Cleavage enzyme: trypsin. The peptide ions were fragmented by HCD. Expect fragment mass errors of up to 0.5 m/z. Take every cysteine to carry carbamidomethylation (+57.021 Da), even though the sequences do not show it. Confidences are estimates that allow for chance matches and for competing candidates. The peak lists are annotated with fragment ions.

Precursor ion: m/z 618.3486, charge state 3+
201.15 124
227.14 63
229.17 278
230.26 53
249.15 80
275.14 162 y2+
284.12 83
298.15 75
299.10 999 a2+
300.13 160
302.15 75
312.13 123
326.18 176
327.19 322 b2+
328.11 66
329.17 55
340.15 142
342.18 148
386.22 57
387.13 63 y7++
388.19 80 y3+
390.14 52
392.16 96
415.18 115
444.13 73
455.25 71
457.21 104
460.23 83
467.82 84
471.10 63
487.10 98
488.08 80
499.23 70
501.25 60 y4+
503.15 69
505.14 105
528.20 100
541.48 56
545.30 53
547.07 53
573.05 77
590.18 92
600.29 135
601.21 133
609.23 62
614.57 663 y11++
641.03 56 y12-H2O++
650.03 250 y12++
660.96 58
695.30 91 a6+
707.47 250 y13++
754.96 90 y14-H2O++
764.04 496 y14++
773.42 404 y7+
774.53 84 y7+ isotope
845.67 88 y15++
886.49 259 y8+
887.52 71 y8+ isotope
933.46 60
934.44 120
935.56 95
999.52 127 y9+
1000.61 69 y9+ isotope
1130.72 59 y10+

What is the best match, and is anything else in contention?
YYIDAPMLLGTNLIKK 0.99

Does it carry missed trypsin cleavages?
Missed sites: 1, after K15.

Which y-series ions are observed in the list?
y2, y3, y4, y7, y8, y9, y10, y11, y12, y13, y14 and y15.

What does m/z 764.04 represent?
The peak at m/z 764.04 is y14++: the last 14 residues (IDAPMLLGTNLIKK), charge 2+.